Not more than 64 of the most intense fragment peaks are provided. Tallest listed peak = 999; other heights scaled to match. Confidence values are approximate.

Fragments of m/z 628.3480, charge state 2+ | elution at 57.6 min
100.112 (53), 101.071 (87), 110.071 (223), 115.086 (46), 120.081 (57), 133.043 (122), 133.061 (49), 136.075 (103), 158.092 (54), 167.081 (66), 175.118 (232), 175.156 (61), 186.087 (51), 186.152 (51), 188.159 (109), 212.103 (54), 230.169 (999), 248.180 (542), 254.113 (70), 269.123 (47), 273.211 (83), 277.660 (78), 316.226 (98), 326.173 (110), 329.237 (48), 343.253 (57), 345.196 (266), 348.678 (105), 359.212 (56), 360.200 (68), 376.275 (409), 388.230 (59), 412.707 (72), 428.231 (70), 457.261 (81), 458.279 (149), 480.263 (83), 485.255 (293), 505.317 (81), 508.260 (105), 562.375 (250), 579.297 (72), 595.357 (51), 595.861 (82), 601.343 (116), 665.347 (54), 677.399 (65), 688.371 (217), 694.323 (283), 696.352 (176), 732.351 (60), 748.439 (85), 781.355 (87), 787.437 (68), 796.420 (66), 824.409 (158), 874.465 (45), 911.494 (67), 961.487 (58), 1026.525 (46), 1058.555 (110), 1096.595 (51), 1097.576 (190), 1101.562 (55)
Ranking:
  [+229.1629]-DYADSVK[+229.1629] - almost certain
Intensity explained: 36%
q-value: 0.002
Neutral mass: 1254.681 Da
Cleavage: one end was not made by the enzyme
Peaks accounted for: 230.169 -> tag ion | 376.275 -> y1 | 694.323 -> b4 | 345.196 -> b1 | 562.375 -> y3 | 508.260 -> b2 | 136.075 -> immonium Y | 781.355 -> b5 | 748.439 -> y5 | 480.263 -> a2 | 579.297 -> b3 | 911.494 -> y6 | 677.399 -> y4

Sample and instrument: The specimen is from Felis catus. Sample details: material: serum. Proteins were cut into peptides with trypsin. Instrument for these spectra: Q Exactive.